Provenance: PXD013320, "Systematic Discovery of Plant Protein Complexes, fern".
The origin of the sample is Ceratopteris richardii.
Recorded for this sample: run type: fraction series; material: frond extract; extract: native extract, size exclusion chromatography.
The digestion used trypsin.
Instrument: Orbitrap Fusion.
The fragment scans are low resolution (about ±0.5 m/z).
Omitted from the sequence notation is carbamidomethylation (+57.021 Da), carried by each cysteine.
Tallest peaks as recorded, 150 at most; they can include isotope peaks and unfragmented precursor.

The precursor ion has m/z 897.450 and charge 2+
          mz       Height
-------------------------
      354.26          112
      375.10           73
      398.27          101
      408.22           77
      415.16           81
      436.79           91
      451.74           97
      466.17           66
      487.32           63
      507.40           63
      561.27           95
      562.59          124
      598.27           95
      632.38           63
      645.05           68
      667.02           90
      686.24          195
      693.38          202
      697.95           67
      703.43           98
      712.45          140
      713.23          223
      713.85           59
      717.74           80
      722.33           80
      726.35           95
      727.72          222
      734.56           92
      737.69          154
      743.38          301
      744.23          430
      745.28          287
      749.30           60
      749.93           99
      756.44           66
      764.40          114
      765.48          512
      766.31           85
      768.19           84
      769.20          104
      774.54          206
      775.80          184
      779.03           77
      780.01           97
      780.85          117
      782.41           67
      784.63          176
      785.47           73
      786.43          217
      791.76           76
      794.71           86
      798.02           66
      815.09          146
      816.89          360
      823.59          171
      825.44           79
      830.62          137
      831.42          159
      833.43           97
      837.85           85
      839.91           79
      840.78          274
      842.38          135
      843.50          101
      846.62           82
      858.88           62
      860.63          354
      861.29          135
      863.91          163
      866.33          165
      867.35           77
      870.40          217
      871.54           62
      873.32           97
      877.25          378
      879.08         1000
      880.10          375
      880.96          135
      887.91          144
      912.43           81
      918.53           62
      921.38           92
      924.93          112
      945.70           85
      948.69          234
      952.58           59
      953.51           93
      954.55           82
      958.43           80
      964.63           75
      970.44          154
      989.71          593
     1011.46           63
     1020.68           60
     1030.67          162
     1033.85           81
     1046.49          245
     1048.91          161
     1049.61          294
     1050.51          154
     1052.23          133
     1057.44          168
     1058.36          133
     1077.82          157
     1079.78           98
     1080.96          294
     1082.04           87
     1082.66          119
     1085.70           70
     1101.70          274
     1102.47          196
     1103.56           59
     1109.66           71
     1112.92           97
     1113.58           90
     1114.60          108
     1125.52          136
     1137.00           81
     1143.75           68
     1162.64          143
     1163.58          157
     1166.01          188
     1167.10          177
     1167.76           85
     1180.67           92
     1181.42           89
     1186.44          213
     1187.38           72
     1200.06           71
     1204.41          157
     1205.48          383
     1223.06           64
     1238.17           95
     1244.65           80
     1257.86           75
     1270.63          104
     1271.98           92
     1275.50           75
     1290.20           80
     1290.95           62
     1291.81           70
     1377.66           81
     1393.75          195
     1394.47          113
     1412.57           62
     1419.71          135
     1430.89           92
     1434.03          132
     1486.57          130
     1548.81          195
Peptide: M[+15.9949]VQEGALTALASVADSSK
Confidence: 99%
PTMs: oxidation on M1
Formula: C74H128N20O29S
Matched intensity: 15%
Bond coverage: 9 of 17
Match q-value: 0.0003
Observed mass: 1792.885 Da
Order not fixed by the main ion series: M1-Q3, E4-G5, S12-V13, A14-K18
Labelled peaks: [(507.40, "y5"), (693.38, "y7"), (764.40, "y8"), (877.25, "y9"), (948.69, "y10"), (1049.61, "y11"), (1162.64, "y12"), (1419.71, "y15"), (375.10, "b3"), (561.27, "b5"), (632.38, "b6"), (846.62, "b8"), (1030.67, "b10"), (1101.70, "b11"), (765.48, "y16-H2O 2+"), (487.32, "b4-NH3"), (1270.63, "b13-NH3"), (1050.51, "y11 isotope")]